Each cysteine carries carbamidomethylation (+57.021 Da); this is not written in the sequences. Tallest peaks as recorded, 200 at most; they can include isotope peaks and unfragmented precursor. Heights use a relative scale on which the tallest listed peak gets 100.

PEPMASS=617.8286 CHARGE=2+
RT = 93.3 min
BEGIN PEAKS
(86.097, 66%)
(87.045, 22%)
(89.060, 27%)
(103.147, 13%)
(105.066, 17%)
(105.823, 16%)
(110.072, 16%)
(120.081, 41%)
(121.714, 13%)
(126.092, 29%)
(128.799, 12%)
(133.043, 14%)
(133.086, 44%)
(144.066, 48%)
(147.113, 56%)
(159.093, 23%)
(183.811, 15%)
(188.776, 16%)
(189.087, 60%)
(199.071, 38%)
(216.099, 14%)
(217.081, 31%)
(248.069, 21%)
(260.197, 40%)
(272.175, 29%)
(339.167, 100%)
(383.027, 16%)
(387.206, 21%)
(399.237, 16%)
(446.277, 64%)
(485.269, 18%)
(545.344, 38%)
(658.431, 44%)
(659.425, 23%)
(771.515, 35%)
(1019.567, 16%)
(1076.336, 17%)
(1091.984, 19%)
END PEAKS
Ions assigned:
147.113,y1 +K
260.197,y2 +L
446.277,y3 +W
545.344,y4 +V
658.431,y5 +L
771.515,y6 +I
217.081,b2 +DT
199.071,b2-18
189.087,a2
248.069,int. SC
387.206,int. CIL
399.237,int. LVW
86.097,immonium L/I
133.043,immonium C(cam)
159.093,immonium W
Matches:
- DTSCILVWLK: 0.99
Elemental formula: C56H91N13O16S | Monoisotopic mass: 1233.6427 Da | Precursor mass error: -0.1 ppm | Share of listed intensity explained: 49% | Backbone bonds with an ion: 7 of 9 | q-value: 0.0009 | Protein: Argininosuccinate synthase (ASS1, P00966) | Location: 16-25 | Protein's organism: Homo sapiens

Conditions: Organism of origin: Homo sapiens. Conditions of this sample: strain: SGBS; material: differentiating adipocytes (cells); treatment: adipogenic differentiation; extract: acetyl-lysine immunoaffinity enriched peptides. Proteolytic enzyme: trypsin. Tandem mass spectra were obtained on Q Exactive HF.